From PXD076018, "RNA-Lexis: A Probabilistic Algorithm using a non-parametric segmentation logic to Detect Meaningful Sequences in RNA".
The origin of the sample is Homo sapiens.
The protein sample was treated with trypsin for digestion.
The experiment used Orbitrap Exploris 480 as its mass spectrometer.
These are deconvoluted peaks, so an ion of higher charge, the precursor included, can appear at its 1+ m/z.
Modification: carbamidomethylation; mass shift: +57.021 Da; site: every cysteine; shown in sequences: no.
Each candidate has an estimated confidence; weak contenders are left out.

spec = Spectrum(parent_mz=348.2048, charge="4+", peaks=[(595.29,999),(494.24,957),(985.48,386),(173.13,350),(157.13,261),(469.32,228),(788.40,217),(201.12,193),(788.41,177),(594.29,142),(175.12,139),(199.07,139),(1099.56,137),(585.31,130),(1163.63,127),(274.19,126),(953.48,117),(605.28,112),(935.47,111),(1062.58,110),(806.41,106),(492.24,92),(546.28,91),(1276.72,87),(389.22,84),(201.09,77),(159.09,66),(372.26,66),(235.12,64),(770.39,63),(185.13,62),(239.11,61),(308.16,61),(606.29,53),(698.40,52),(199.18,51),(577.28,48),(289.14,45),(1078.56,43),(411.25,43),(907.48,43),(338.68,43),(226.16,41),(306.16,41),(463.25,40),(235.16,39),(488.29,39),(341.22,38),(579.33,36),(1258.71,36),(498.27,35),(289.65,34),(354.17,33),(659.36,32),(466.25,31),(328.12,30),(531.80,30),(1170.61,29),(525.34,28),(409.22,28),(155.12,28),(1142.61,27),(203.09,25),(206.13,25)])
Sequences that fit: {"LLTHNLLSSHVR": 0.90}
Modified residues: none
Monoisotopic mass: 1388.7888 Da
Error: +0.9 ppm
Explained intensity: 14%
Bonds covered: 10 of 11
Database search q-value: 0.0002
Protein: Multifunctional methyltransferase subunit TRM112-like protein (TRMT112, Q9UI30)
Location: 3-14
Measured neutral mass: 1388.790 Da
Order not shown by the fragments: H4-N5
Peak annotations: 175.12 [y_1], 199.18 [a_2], 206.13 [y_3^2+], 274.19 [y_2], 411.25 [y_3], 498.27 [y_4], 531.80 [y_9^2+], 579.33 [b_5], 585.31 [y_5], 698.40 [y_6], 1062.58 [y_9], 1163.63 [y_10], 1258.71 [y_11-H2O], 1276.72 [y_11]